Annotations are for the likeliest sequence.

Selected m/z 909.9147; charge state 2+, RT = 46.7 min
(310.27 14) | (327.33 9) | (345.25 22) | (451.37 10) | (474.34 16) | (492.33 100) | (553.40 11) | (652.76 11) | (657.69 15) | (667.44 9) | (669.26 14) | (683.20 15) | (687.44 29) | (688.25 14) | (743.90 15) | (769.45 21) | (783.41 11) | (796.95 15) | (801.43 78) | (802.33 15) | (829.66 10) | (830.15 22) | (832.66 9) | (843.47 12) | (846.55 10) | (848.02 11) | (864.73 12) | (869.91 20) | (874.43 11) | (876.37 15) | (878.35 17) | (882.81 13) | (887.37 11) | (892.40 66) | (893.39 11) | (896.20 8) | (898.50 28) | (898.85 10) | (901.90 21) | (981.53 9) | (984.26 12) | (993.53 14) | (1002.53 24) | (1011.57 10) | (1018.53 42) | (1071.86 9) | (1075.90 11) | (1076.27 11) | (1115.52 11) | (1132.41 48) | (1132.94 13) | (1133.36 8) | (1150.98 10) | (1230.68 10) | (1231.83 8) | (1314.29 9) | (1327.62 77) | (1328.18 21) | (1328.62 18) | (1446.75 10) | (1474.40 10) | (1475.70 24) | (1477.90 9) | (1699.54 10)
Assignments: y4 (492.33), y7 +PPD (801.43), y10 +GC[Carbamidomethyl]N (1132.41), y13 +TNV (1446.75), b4 (474.34), b6 +NV (687.44), b9 +GC[Carbamidomethyl]N (1018.53), b10 +P (1115.52), b12 +PD (1327.62), y3-18 (327.33), y7-18 (783.41), y8-17 (898.50), b6-18 (669.26), b8-17 (887.37), y3 or a3 (345.25), b6 M+1 (688.25), y7 M+1 (802.33)
Top candidate: KEDTNVGC[Carbamidomethyl]NPPDFPTK
Reliability: almost certain
Other contenders: none close
Elemental formula: C77H119N21O28S
Matched intensity: 45%
Cleavages seen: 6 of 15
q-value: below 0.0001
Source protein: GH16 domain-containing protein (AB1Y20_021127, A0AB34JIR1)
Residues: 406-421
Taxon: Prymnesium parvum
Neutral mass: 1817.815 Da
Residues the ladder does not order: K1-D3, N5-V6, G7-N9, P11-D12, F13-K16

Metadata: The biological material was derived from Prymnesium parvum. Sample details: strain: 12B1; material: lyophilized cell pellet; extract: tryptic peptides (urea/SDS lysate). The digest was prepared with trypsin. The instrument was Orbitrap Fusion, and the fragmentation method was CID. Fragment tolerance: 0.5 m/z.